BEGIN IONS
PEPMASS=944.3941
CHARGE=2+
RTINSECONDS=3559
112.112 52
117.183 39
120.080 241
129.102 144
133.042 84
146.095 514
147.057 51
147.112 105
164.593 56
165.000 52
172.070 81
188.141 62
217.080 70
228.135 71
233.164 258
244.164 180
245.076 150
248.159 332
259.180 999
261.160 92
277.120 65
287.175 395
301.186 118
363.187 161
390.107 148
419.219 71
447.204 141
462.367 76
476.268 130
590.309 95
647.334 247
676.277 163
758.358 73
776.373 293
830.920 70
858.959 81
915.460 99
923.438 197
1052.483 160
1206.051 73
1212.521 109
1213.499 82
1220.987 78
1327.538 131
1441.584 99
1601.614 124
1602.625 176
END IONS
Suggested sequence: (+26)-IFC(cam)NDC(cam)EFEGNLDTK (0.85); alternatively another sequence or form (0.15)
Theoretical neutral mass: 1886.7815 Da | Mass error: -4.2 ppm | Backbone bonds with an ion: 13 of 14 | Protein match: Hydrogenase maturation factor HypA (hypA, Q6M0H0) | Protein positions: 76-90
Annotation:
a_2 259.180
b_2 287.175
y_2 248.159
y_7 776.373
y_6 647.334
Imm-F 120.080
y_8 923.438
y_13 isotope 1602.625
b_5 676.277
y_3 363.187
y_9 1052.483
C(cam)ND internal 390.107
y_1-H2O 129.102
b_3 447.204
y_11 1327.538
y_4 476.268
y_13 1601.614
y_10 1212.521
y_1 147.112
y_12 1441.584
y_5 590.309
Imm-C(cam) 133.042
GN internal 172.070
y_7-H2O 758.358
NL internal 228.135
DT internal 217.080
a_1 112.112

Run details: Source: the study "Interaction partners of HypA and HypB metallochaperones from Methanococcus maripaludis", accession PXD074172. The sample was taken from Methanococcus maripaludis. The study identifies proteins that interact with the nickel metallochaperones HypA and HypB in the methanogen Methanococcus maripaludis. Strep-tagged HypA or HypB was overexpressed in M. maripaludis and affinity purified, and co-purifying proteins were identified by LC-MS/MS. The sample: material: Strep-Tactin affinity-purified protein complexes. Peptides were produced with trypsin as the protease. The instrument used was Orbitrap Fusion Lumos.